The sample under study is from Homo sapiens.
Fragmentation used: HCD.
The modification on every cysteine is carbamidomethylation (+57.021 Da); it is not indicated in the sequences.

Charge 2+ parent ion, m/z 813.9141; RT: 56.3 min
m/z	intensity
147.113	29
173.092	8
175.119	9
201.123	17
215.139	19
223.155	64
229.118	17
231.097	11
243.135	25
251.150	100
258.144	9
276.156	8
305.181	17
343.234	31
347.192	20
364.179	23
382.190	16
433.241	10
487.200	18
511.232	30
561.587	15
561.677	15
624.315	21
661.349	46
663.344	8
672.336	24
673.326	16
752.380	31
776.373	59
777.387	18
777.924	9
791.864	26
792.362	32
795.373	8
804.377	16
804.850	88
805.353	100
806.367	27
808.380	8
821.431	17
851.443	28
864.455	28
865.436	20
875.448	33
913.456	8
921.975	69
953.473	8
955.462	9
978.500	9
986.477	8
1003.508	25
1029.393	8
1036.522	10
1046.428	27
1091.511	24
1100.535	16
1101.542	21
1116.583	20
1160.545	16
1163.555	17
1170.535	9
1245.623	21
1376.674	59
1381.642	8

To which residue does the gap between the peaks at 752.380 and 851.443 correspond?
The peaks are 99.063 apart, matching valine (V) with residue mass 99.068.

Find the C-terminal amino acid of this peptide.
K, that is, lysine.

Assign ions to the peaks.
{"147.113": "y1", "276.156": "y2", "347.192": "y3", "661.349": "y7", "776.373": "y8", "875.448": "y9", "1003.508": "y10", "1116.583": "y11", "1245.623": "y12", "1376.674": "y13", "251.150": "b2", "382.190": "b3", "511.232": "b4", "624.315": "b5", "752.380": "b6", "851.443": "b7", "258.144": "y2-H2O", "986.477": "y10-NH3", "364.179": "b3-H2O", "1163.555": "b11-H2O", "223.155": "a2", "201.123": "internal TV", "215.139": "internal EI-CO", "243.135": "internal EI"}

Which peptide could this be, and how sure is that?
HLMEIQVN[Deamidated]GGTVAEK
Match probability: 0.99

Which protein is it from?
Large ribosomal subunit protein uL3 (RPL3, P39023), residues 179 to 193.

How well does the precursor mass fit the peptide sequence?
Error +3.3 ppm vs. calculated m/z 813.9114.

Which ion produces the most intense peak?
The ion at m/z 251.150 is b2, corresponding to the first 2 residues (HL), charge 1+.

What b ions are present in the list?
b2, b3, b4, b5, b6 and b7.